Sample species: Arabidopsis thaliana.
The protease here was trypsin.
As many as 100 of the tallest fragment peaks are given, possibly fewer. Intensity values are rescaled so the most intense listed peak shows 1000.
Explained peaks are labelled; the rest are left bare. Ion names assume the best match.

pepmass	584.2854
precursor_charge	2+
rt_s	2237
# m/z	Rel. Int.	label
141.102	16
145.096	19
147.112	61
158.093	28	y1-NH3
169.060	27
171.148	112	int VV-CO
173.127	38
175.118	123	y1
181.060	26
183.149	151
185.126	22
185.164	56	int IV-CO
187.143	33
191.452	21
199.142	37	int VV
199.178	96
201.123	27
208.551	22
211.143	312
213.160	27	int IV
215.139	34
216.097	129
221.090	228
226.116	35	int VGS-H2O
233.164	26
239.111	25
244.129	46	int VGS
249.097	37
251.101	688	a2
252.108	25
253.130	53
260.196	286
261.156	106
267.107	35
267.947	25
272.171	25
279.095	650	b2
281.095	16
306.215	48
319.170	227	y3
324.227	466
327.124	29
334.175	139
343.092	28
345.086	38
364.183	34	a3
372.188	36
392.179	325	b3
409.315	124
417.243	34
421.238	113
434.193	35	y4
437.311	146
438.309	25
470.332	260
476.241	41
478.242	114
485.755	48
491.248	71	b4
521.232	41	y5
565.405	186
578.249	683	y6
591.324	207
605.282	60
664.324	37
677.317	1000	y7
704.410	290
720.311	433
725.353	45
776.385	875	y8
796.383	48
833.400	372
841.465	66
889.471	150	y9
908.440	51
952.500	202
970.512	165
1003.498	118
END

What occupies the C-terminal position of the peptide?
Arginine, written R.

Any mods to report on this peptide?
None to report.

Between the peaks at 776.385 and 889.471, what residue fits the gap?
The gap comes to 113.086. The residue that fits is leucine or isoleucine (L/I), residue mass 113.084.

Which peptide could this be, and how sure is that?
1. DYIVVGSDSGR (confidence 99%)